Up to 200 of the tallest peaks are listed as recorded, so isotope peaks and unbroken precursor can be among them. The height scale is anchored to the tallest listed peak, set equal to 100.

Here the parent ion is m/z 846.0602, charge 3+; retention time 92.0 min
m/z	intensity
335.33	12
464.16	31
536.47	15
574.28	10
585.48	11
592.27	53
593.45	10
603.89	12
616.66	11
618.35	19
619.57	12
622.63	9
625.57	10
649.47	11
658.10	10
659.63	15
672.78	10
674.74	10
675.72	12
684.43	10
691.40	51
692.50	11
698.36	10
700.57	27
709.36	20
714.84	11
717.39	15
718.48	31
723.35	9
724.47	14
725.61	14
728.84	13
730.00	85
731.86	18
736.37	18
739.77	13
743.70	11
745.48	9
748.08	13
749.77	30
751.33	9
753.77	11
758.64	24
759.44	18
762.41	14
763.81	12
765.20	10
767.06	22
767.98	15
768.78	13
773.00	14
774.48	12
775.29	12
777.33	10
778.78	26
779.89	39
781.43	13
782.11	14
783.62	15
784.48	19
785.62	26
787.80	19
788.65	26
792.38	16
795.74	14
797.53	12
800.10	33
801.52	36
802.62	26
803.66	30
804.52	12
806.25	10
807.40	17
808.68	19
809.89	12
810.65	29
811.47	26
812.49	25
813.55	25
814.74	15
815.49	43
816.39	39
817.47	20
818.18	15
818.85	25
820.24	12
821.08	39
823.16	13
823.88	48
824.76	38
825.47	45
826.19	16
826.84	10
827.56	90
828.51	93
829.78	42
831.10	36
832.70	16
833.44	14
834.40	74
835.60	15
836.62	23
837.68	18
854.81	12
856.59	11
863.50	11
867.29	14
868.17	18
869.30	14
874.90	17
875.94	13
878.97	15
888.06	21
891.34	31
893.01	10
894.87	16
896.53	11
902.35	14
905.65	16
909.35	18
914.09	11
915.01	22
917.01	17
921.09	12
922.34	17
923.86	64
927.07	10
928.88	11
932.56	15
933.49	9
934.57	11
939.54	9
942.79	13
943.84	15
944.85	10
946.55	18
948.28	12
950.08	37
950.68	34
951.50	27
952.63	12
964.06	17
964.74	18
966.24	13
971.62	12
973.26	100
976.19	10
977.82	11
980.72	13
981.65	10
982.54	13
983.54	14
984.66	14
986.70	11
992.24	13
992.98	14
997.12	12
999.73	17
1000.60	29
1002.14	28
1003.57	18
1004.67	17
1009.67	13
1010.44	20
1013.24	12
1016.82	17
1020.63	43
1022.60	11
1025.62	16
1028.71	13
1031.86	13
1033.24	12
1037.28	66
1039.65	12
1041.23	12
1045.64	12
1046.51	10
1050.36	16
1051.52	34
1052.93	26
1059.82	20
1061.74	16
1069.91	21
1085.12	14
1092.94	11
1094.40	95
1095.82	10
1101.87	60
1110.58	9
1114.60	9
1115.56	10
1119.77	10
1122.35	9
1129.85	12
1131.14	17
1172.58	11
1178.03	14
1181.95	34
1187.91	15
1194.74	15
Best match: K[Carbamidomethyl]MDADLSQLQTEVEEAVQEC[Carbamidomethyl]R 0.20; or [Carbamidomethyl]-KMDADLSQLQTEVEEAVQEC[Carbamidomethyl]R 0.15; or KMD[Carbamidomethyl]ADLSQLQTEVEEAVQEC[Carbamidomethyl]R 0.15; or KM[Carbamidomethyl]DADLSQLQTEVEEAVQEC[Carbamidomethyl]R 0.15
Localization is not certain.
Precursor neutral mass: 2535.159 Da
Peak identities (first sequence): 335.33 y2; 464.16 y3; 592.27 y4; 593.45 y4 M+1; 618.35 b5; 691.40 y5; 692.50 y5 M+1; 762.41 y6; 823.88 b14²⁺; 891.34 y7; 923.86 b16²⁺; 946.55 b8; 973.26 b17²⁺; 1020.63 y8; 1037.28 b18²⁺; 1101.87 b19²⁺; 1181.95 b20²⁺

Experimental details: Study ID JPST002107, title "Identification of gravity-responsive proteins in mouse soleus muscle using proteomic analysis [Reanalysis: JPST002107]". organism=Mus musculus. The sample: strain: C57BL/6J; material: soleus muscle; treatment: hindlimb unloading. Cleavage enzyme: trypsin. Instrument = LTQ Orbitrap Elite. Low-resolution MS/MS; allow 0.5 m/z on fragment masses.